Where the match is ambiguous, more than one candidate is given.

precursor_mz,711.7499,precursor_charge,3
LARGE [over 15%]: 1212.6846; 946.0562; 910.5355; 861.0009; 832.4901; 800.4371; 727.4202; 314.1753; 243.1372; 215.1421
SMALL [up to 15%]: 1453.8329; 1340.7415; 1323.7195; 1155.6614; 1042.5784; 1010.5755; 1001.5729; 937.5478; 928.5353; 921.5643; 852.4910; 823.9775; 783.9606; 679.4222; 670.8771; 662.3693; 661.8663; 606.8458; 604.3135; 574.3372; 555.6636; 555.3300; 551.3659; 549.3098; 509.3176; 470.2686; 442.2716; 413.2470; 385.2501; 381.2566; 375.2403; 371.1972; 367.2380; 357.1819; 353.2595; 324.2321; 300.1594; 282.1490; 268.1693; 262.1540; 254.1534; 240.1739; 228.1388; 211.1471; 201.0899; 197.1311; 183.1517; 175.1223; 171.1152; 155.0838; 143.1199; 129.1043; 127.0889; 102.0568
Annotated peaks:
- imm(E), 102.0568
- GP-CO internal, 127.0889
- AV-CO internal, 143.1199
- GP internal, 155.0838
- AV internal, 171.1152
- y(1), 175.1223
- PI-CO internal, 183.1517
- PV internal, 197.1311
- EA internal, 201.0899
- PI internal, 211.1471
- a(2), 215.1421
- LN internal, 228.1388
- b(2), 243.1372
- VGP internal, 254.1534
- y(2), 262.1540
- GPI internal, 268.1693
- EAV-H2O internal, 282.1490
- EAV internal, 300.1594
- b(3), 314.1753
- PIL internal, 324.2321
- EAVG internal, 357.1819
- VGPI internal, 367.2380
- y(3), 375.2403
- GPIL internal, 381.2566
- a(4), 385.2501
- b(4), 413.2470
- a(5), 442.2716
- b(5), 470.2686
- PILQG internal, 509.3176
- b(6)-H2O, 549.3098
- y(5), 604.3135
- y(11)++, 606.8458
- y(12)-H2O++, 661.8663
- y(12)-NH3++, 662.3693
- y(12)++, 670.8771
- y(13)++, 727.4202
- y(14)++, 783.9606
- y(7), 800.4371
- y(15)-NH3++, 823.9775
- y(15)++, 832.4901
- y(16)-NH3++, 852.4910
- y(16)++, 861.0009
- y(17)++, 910.5355
- y(8), 928.5353
- y(18)-NH3++, 937.5478
- y(18)++, 946.0562
- y(19)-H2O++, 1001.5729
- y(19)++, 1010.5755
- y(9), 1042.5784
- y(10), 1155.6614
- y(11), 1212.6846
- y(12)-NH3, 1323.7195
- y(12), 1340.7415
- y(13), 1453.8329
Putative peptide: LEAVGPILQGLNKPVNDLSR, 99%
Precursor mass error: +15.2 ppm; Cleavages seen: 17 of 19; Protein match: Phosphate acetyltransferase (pta, A0A1D2L2U4); Taxon: Brochothrix thermosphacta; Residues the ladder does not order: P14-V15, N16-D17

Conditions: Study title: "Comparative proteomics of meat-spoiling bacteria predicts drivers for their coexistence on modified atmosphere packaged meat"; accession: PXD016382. Sample conditions: material: bacterial cells; medium: meat simulation medium; time: exponential growth phase. Protein cleavage by trypsin. Spectra from Q Exactive HF-X, fragmentation method HCD.